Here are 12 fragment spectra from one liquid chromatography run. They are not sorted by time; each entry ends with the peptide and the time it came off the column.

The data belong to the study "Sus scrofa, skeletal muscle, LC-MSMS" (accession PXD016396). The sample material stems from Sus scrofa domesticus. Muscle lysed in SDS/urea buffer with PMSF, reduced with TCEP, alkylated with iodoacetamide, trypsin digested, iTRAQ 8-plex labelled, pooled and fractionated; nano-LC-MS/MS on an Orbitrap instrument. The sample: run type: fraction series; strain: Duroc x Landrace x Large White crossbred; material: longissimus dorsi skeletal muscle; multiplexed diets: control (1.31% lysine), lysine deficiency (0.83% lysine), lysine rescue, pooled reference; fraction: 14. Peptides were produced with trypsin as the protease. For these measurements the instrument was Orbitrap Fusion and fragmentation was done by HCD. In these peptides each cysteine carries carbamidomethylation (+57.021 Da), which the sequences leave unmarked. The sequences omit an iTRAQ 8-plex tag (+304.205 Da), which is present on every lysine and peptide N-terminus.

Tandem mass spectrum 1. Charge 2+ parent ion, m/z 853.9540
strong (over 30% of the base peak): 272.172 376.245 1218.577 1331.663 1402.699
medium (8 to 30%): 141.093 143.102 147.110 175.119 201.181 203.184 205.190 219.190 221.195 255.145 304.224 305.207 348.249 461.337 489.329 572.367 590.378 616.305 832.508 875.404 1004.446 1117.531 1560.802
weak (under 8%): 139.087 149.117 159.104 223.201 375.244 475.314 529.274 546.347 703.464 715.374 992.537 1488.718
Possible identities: {"AITLECVSAGEPR": "99%"}
Peaks accounted for: 175.119 y1 | 255.145 y2-NH3 | 272.172 y2 | 461.337 a2 | 489.329 b2 | 529.274 y5 | 572.367 b3-H2O | 590.378 b3 | 616.305 y6 | 703.464 b4 | 715.374 y7 | 832.508 b5 | 875.404 y8 | 992.537 b6 | 1004.446 y9 | 1117.531 y10 | 1218.577 y11 | 1331.663 y12
RT (min): 48.1

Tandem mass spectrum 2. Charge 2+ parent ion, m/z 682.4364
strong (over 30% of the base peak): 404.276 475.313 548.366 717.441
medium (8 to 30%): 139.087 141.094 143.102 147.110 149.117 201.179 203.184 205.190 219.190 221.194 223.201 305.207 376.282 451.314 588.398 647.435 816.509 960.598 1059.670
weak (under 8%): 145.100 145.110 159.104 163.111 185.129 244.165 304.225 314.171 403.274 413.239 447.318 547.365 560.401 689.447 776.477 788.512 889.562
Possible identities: {"VAIEVPK": "99%"}
Peaks accounted for: 314.171 internal-AIE | 376.282 a1 | 404.276 b1 | 413.239 internal-AIEV | 447.318 a2 | 451.314 y1 | 475.313 b2 | 548.366 y2 | 560.401 a3 | 588.398 b3 | 647.435 y3 | 689.447 a4 | 717.441 b4 | 776.477 y4 | 788.512 a5 | 816.509 b5 | 889.562 y5 | 960.598 y6
RT (min): 41.8

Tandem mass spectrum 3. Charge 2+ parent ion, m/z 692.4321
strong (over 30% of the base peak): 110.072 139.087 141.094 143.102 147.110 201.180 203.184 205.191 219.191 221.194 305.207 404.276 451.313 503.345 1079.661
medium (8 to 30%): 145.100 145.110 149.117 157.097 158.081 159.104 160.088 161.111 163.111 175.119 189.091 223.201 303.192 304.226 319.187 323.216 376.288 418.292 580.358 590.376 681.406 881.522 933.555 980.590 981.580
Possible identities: {"VVSLTEK": "99%"}
Peaks accounted for: 376.288 a1 | 404.276 b1 | 451.313 y1 | 503.345 b2 | 580.358 y2 | 590.376 b3 | 681.406 y3 | 881.522 y5 | 933.555 b6 | 980.590 y6
RT (min): 40.2

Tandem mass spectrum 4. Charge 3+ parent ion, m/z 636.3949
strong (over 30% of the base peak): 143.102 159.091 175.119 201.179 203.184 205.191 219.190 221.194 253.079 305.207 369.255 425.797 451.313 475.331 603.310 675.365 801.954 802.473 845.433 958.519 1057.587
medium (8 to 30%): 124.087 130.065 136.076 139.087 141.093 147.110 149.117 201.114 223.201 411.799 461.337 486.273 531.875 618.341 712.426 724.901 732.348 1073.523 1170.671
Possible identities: {"KLVILEGELER": "99%"}
Peaks accounted for: 175.119 y1 | 369.255 b1²⁺ | 425.797 b2²⁺ | 475.331 b3²⁺ | 531.875 b4²⁺ | 603.310 y5 | 732.348 y6 | 845.433 y7 | 958.519 y8 | 1057.587 y9 | 1170.671 y10
RT (min): 59.4

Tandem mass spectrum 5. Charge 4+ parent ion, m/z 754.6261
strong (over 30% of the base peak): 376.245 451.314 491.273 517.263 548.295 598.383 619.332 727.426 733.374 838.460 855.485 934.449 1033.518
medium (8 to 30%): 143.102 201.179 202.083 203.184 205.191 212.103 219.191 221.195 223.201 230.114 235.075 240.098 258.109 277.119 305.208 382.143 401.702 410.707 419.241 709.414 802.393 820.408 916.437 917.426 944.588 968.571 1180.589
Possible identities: {"ADGANSNVFSM(ox)FEQTQIQEFK": "99%"}
Peaks accounted for: 202.083 internal-NS | 212.103 internal-QT-H2O | 230.114 internal-QT | 235.075 internal-SM(ox) | 240.098 internal-EQ-H2O | 258.109 internal-EQ | 277.119 internal-FE | 376.245 b1 | 382.143 internal-FSM(ox) | 419.241 y4-H2O²⁺ | 451.314 y1 | 491.273 b2 | 548.295 b3 | 598.383 y2 | 619.332 b4 | 709.414 y3-H2O | 727.426 y3 | 733.374 b5 | 802.393 b6-H2O | 820.408 b6 | 838.460 y4-NH3 | 855.485 y4 | 916.437 b7-H2O | 917.426 b7-NH3 | 934.449 b7 | 968.571 y5 | 1033.518 b8 | 1180.589 b9
RT (min): 63.3

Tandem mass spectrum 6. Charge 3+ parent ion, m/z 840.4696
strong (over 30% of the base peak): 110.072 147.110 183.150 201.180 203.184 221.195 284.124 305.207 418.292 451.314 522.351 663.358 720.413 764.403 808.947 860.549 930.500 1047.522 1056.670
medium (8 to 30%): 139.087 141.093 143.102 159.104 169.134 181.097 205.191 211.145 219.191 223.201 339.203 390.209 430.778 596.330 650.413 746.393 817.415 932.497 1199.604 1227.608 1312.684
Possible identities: {"TGAETPADPTFAPVPIQAK": "99%"}
Peaks accounted for: 284.124 internal-PAD | 339.203 internal-PIQ | 430.778 y5²⁺ | 451.314 y1 | 522.351 y2 | 650.413 y3 | 663.358 b4 | 746.393 b5-H2O | 764.403 b5 | 860.549 y5 | 932.497 b7 | 1047.522 b8 | 1056.670 y7 | 1227.608 b10-H2O
RT (min): 52.8

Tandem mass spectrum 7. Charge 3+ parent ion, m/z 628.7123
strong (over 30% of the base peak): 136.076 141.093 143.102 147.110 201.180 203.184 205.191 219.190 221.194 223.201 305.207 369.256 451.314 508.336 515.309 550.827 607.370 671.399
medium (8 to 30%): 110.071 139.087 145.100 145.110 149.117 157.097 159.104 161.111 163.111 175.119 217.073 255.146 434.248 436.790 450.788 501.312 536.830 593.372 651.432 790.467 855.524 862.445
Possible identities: {"KYEAIYGK": "99%"}
Peaks accounted for: 136.076 imm(Y) | 305.207 cleaved tag | 369.256 b1²⁺ | 450.788 b2²⁺ | 451.314 y1 | 508.336 y2 | 515.309 b3²⁺ | 550.827 b4²⁺ | 607.370 b5²⁺ | 671.399 y3 | 855.524 y5
RT (min): 35.6

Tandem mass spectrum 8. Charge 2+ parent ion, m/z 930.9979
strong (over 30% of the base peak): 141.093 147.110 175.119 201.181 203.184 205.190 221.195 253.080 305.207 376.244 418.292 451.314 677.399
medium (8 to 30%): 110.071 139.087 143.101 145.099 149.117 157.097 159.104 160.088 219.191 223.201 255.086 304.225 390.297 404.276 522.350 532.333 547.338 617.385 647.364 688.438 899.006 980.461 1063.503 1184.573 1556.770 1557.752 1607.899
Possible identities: {"LNDSMDM(ox)VLAK": "95%"}
Peaks accounted for: 305.207 cleaved tag | 390.297 a1 | 418.292 b1 | 451.314 y1 | 522.350 y2 | 532.333 b2 | 647.364 b3 | 980.461 b6
RT (min): 53.0

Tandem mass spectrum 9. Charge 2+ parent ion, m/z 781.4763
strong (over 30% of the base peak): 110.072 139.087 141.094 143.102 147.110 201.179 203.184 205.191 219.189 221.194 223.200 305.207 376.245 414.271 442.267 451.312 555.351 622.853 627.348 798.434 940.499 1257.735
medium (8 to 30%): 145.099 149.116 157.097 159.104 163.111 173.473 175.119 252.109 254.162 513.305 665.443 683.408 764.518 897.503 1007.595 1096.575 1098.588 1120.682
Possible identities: {"HLQDVTLK": "99%"}
Peaks accounted for: 110.072 imm(H) | 414.271 a1 | 442.267 b1 | 451.312 y1 | 555.351 b2 | 665.443 y3 | 683.408 b3 | 764.518 y4 | 798.434 b4 | 897.503 b5 | 1007.595 y6 | 1120.682 y7
RT (min): 32.7

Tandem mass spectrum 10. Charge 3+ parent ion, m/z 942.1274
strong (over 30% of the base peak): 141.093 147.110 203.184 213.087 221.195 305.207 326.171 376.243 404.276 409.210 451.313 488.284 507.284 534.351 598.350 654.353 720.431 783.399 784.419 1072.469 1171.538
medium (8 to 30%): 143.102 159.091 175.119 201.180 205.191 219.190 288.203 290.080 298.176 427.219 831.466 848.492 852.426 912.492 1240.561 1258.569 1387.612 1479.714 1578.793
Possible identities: {"AMFECEVSEPDITVQWM(ox)K": "99%"}
Peaks accounted for: 159.091 imm(W) | 213.087 internal-PD | 290.080 internal-EC | 326.171 internal-PDI | 376.243 b1 | 427.219 internal-PDIT | 451.313 y1 | 507.284 b2 | 534.351 y2-CH4SO | 598.350 y2 | 654.353 b3 | 720.431 y3-CH4SO | 783.399 b4 | 784.419 y3 | 848.492 y4-CH4SO | 912.492 y4 | 1072.469 b6 | 1171.538 b7 | 1240.561 b8-H2O | 1258.569 b8 | 1387.612 b9
RT (min): 62.5

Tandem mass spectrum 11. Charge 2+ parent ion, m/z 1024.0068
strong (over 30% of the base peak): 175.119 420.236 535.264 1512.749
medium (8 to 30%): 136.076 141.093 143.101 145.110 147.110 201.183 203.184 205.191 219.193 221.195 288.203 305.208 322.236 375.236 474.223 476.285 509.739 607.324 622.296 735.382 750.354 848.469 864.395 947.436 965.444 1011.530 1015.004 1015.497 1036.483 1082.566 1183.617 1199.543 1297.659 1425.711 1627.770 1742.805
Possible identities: {"DDSQNTAYLQMTSLR": "99%"}
Peaks accounted for: 136.076 imm(Y) | 175.119 y1 | 288.203 y2 | 375.236 y3 | 420.236 b1 | 476.285 y4 | 535.264 b2 | 607.324 y5 | 622.296 b3 | 735.382 y6 | 750.354 b4 | 848.469 y7 | 864.395 b5 | 947.436 b6-H2O | 965.444 b6 | 1011.530 y8 | 1015.004 prec-H2O²⁺ | 1015.497 prec-NH3²⁺ | 1036.483 b7 | 1082.566 y9 | 1183.617 y10 | 1199.543 b8 | 1297.659 y11 | 1425.711 y12 | 1512.749 y13 | 1627.770 y14 | 1742.805 b13-NH3
RT (min): 52.7

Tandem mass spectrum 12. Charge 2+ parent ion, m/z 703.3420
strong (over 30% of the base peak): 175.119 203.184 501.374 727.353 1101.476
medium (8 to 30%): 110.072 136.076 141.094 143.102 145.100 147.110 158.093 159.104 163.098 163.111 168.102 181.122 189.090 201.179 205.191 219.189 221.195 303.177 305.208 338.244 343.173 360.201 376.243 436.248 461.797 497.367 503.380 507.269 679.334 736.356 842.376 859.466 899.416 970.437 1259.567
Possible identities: {"MQDGYFGGAR": "99%"}
Peaks accounted for: 136.076 imm(Y) | 158.093 y1-NH3 | 175.119 y1 | 303.177 y3 | 343.173 y4-NH3 | 360.201 y4 | 436.248 b1 | 507.269 y5 | 679.334 b3 | 727.353 y7 | 736.356 b4 | 842.376 y8 | 899.416 b5 | 970.437 y9
RT (min): 39.8